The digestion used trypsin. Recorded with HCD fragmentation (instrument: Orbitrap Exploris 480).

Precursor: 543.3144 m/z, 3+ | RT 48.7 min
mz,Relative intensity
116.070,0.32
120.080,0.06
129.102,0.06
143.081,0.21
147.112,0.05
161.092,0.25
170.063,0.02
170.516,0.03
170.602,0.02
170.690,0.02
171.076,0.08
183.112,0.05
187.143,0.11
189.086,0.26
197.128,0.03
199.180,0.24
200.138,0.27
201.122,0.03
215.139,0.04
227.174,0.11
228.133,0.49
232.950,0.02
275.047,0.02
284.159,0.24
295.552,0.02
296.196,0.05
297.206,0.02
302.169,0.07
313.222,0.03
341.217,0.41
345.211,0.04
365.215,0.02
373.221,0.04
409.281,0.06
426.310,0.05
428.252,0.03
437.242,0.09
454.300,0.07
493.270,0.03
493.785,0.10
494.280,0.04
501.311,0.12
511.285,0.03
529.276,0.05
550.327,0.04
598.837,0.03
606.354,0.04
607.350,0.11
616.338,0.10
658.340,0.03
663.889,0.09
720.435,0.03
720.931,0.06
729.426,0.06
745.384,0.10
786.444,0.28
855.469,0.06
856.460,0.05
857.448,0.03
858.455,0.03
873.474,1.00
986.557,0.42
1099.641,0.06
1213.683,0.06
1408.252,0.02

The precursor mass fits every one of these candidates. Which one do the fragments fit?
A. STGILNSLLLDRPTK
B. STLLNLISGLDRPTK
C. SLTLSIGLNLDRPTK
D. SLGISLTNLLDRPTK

Answer: B

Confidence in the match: very high
Peak identities: y1 147.112, y3 345.211, y4 501.311, y5 616.338, y6 729.426, y6^2 365.215, y7 786.444, y8 873.474, y8^2 437.242, y9 986.557, y9^2 493.785, y10 1099.641, y10^2 550.327, y11 1213.683, y11^2 607.350, y12^2 663.889, y13^2 720.435, b2 189.086, b3 302.169, y1-18 129.102, y2-17^2 116.070, y8-18 855.469, y8-17 856.460, y11-17^2 598.837, b2-18 171.076, b3-18 284.159, b5-18 511.285, a2 161.092, int. IS-18 183.112, int. TL-28 187.143, int. TL-18 197.128, int. LL-28 199.180, int. LN-28 200.138, int. IS 201.122, int. TL 215.139, int. LL 227.174, int. LN 228.133, int. LLN 341.217, int. NLIS 428.252, int. LLNL 454.300